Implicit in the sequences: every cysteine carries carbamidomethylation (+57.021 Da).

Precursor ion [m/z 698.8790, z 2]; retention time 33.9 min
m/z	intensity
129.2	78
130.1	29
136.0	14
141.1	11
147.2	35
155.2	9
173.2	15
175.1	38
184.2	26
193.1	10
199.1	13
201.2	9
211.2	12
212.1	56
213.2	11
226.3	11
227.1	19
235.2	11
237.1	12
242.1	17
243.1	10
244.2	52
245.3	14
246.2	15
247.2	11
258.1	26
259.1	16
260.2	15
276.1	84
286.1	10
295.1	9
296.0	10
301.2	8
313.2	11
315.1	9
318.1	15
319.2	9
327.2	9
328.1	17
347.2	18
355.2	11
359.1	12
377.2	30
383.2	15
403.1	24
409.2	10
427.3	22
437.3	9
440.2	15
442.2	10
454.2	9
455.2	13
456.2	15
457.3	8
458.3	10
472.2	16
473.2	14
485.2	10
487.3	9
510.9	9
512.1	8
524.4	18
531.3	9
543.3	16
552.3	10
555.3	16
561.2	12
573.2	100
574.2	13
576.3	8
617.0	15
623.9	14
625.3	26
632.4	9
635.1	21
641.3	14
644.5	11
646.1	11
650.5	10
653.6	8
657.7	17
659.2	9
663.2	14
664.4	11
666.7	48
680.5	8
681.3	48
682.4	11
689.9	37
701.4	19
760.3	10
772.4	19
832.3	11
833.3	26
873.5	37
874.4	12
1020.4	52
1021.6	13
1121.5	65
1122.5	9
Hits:
1) M[+15.9949]KTFTAKPETVK 99%
Mods: oxidation on M1 | Elemental formula: C62H105N15O19S | Theoretical neutral mass: 1395.7432 Da | Share of listed intensity explained: 40% | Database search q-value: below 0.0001 | Stretches of unproven order: M1-K2, P8-E9
Peak assignments:
m/z 147.2: y1
m/z 246.2: y2
m/z 347.2: y3
m/z 573.2: y5
m/z 701.4: y6
m/z 772.4: y7
m/z 873.5: y8
m/z 437.3: y8²⁺
m/z 1020.4: y9
m/z 510.9: y9²⁺
m/z 1121.5: y10
m/z 276.1: b2
m/z 377.2: b3
m/z 524.4: b4
m/z 625.3: b5
m/z 129.2: y1-H2O
m/z 458.3: y4-H2O
m/z 555.3: y5-H2O
m/z 258.1: b2-H2O
m/z 359.1: b3-H2O
m/z 689.9: precursor-H2O²⁺
m/z 574.2: y5 M+1
m/z 874.4: y8 M+1
m/z 1021.6: y9 M+1
m/z 1122.5: y10 M+1

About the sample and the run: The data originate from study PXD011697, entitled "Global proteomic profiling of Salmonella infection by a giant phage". Material from Salmonella phage SPN3US was analysed. Conditions of this sample: material: cells; medium: M9CA medium with glucose. Enzymatic digestion was performed using trypsin. Acquired on Orbitrap Fusion Lumos. Expect fragment mass errors of up to 0.5 m/z.